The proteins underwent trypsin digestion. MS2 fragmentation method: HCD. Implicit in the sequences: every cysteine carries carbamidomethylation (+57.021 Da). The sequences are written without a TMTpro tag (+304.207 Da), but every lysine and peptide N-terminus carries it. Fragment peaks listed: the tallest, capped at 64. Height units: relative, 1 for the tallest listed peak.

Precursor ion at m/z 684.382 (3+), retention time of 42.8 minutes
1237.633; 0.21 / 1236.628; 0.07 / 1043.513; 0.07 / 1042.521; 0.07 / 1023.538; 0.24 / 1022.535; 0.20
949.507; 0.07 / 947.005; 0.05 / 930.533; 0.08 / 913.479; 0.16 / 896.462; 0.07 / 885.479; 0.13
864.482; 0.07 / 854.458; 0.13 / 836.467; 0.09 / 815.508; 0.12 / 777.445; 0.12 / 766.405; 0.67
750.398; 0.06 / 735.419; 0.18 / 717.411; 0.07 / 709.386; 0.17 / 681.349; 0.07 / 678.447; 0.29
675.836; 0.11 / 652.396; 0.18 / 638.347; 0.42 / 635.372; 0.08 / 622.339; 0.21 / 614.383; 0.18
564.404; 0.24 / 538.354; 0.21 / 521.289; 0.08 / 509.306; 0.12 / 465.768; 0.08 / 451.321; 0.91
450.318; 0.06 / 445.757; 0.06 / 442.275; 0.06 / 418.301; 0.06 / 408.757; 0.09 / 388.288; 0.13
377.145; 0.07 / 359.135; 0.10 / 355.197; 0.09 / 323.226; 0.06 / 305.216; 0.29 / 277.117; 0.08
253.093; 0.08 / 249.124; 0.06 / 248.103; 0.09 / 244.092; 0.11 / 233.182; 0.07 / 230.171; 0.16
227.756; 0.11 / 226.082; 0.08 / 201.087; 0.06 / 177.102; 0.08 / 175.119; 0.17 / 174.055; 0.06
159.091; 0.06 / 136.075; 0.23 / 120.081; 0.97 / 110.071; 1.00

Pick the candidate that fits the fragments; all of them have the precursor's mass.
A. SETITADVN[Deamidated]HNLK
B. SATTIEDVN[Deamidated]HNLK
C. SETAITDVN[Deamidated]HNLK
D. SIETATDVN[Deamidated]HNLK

The answer is A. Matched b and y ion counts: 12 for A, 8 for B, 10 for C and 10 for D.

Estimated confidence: 0.99
What each peak is: 451.321 y1; 564.404 y2; 678.447 y3; 815.508 y4; 930.533 y5; 465.768 y5(2+); 521.289 b2; 622.339 b3; 735.419 b4; 836.467 b5; 1022.535 b7; 1236.628 b9; 717.411 b4-18; 110.071 immonium H; 305.216 intact tag; 1023.538 b7+i